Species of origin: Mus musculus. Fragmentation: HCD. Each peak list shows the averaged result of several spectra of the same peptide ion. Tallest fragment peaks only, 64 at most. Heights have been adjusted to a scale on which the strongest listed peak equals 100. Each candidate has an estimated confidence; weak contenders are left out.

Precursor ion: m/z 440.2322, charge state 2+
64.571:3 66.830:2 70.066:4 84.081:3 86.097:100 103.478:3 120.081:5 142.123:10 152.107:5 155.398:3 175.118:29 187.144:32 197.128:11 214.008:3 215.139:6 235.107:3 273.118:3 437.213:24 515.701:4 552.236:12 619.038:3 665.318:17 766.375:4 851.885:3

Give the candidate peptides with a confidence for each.
LTLDFDR
Match probability: 0.99

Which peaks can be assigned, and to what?
175.118 [y1] | 437.213 [y3] | 552.236 [y4] | 665.318 [y5] | 766.375 [y6] | 215.139 [b2] | 273.118 [y2-NH3] | 197.128 [b2-H2O] | 187.144 [a2] | 86.097 [Imm-L/I] | 120.081 [Imm-F]

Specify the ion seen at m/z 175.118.
Peak at m/z 175.118, assigned y1: the last residue (R), charge 1+.